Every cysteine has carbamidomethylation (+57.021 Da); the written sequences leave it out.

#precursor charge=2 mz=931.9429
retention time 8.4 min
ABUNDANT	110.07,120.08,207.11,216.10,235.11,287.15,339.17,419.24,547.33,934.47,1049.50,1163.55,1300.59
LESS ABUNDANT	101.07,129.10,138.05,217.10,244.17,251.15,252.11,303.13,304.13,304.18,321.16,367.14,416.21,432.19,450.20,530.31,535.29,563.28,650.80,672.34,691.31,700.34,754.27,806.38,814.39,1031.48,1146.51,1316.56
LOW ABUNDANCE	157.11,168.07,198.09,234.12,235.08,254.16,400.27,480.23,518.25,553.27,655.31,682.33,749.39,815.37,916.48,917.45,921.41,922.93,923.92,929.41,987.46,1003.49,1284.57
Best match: FSSQIHNN[+0.9840]GQSDFRPK
Reliability: 0.99
Modified residues: deamidation on N8; Chemical formula: C80H119N25O27; Monoisotopic mass: 1861.8707 Da; Error: +0.3 ppm; Matched intensity: 81%; Bond coverage: 10 of 15; Source protein: Lysyl oxidase homolog 2 (LOXL2, Q9Y4K0); Position in protein: 599-614; Species: Homo sapiens
Fragment ions: {"101.07": "Q immonium", "110.07": "H immonium", "120.08": "F immonium", "129.10": "y1-H2O", "198.09": "internal SQ-H2O", "207.11": "a2", "216.10": "internal SQ", "217.10": "b2-H2O", "235.11": "b2", "244.17": "y2", "251.15": "internal IH", "252.11": "internal HN", "254.16": "internal RP", "303.13": "internal SSQ", "304.13": "b3-H2O", "304.18": "internal FR", "367.14": "internal HNN[+0.9840]", "400.27": "y3", "416.21": "internal SSQI", "432.19": "b4-H2O", "450.20": "b4", "530.31": "y4-NH3", "535.29": "a5", "547.33": "y4", "563.28": "b5", "650.80": "y11^2+", "672.34": "a6", "682.33": "b6-H2O", "700.34": "b6", "749.39": "y6", "806.38": "y14-NH3^2+", "814.39": "b7", "916.48": "y8-H2O", "917.45": "y8-NH3", "922.93": "prec-H2O^2+", "929.41": "b8", "934.47": "y8", "1031.48": "y9-H2O", "1049.50": "y9", "1146.51": "y10-NH3", "1163.55": "y10", "1300.59": "y11", "1316.56": "b12"}

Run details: Source species: Homo sapiens. Proteome study of how primary human endothelial cells and fibroblasts respond to inflammatory stimulation by interleukin 1-beta, with cells fractionated into secreted, cytoplasmic and nuclear proteins. This dataset holds the secreted proteins of untreated endothelial cells, the control for the stimulated cells. Conditions of this sample: strain: human umbilical vein endothelial cells (HUVEC); material: cell culture supernatant; extract: secreted proteins; treatment: untreated control; method: data-dependent LC-MS/MS, Q Exactive, label-free. Protease: trypsin. The fragments were produced by HCD.